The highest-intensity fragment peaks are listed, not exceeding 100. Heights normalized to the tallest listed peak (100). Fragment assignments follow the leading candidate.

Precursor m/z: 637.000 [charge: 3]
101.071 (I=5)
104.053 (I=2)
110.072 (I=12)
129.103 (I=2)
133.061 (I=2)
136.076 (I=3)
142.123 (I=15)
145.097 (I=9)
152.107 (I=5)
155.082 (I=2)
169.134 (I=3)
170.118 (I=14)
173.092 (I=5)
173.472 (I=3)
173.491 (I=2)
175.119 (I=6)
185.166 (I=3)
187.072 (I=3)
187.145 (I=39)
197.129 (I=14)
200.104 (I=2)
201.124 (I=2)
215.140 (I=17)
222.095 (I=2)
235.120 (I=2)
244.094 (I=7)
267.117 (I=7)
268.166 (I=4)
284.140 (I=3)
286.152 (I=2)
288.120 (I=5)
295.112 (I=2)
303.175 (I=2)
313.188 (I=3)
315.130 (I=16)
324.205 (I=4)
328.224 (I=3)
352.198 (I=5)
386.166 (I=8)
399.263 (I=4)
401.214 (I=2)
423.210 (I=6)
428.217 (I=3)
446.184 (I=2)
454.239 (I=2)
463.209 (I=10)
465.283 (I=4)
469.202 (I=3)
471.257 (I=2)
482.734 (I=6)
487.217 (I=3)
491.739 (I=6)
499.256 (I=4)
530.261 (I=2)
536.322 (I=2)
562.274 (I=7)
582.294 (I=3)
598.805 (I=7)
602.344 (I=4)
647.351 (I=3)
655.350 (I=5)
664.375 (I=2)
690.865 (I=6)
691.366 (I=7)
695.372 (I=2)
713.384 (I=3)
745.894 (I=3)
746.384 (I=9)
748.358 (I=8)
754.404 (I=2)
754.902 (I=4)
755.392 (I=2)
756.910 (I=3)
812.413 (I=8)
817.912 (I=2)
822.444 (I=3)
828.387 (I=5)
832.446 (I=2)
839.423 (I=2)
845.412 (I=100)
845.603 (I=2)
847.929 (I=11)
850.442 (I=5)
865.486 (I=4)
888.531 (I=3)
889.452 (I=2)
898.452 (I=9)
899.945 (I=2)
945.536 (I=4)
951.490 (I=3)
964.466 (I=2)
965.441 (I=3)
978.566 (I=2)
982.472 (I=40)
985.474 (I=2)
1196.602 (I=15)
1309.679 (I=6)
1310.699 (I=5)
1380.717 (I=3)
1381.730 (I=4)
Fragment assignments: y1 = 175.119, y2 = 303.175, y3 = 463.209, y4 = 562.274, y5 = 748.358, y6 = 845.412, y6^2+ = 423.210, y7 = 982.472, y7^2+ = 491.739, y8 = 1196.602, y8^2+ = 598.805, y9 = 1309.679, y9^2+ = 655.350, y10 = 1380.717, y10^2+ = 690.865, y11^2+ = 754.902, y12^2+ = 812.413, y13^2+ = 847.929, y14^2+ = 898.452, b2 = 215.140, b7 = 713.384, y2-NH3 = 286.152, y3-NH3 = 446.184, y6-NH3 = 828.387, y7-NH3 = 965.441, y11-NH3^2+ = 746.384, y13-NH3^2+ = 839.423, y14-H2O^2+ = 889.452, b2-H2O = 197.129, b3-H2O = 268.166, b6-H2O = 582.294, b7-H2O = 695.372, a2 = 187.145, int(TA-CO) = 145.097, int(TA-H2O) = 155.082, int(TA) = 173.092, int(AD) = 187.072, int(QA) = 200.104, int(HP) = 235.120, int(DQ) = 244.094, int(PW) = 284.140, int(TAD) = 288.120, int(QAL) = 313.188, int(ADQ) = 315.130, int(K(hib)H-CO) = 324.205, int(LK(hib)) = 328.224, int(K(hib)H) = 352.198, int(ADQA) = 386.166, int(ALK(hib)) = 399.263, int(DQAL) = 428.217, int(LK(hib)H) = 465.283, int(ALK(hib)H) = 536.322, Imm-Q = 101.071, Imm-H = 110.072, y10^2+ 13C = 691.366, y10 13C = 1381.730
Possible identities:
1. ITADQALK(hib)HPWVC(cam)QR - high, 90%
PTMs: hydroxyisobutyrylation on K8 and carbamidomethylation on C13
Cleavages seen: 14 of 14
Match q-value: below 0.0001
Organism: Mus musculus
Observed mass: 1907.978 Da
Order taken from the database: none

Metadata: Sample organism: Mus musculus. enzyme=trypsin. The instrument was Q Exactive Plus, and the fragmentation method was HCD.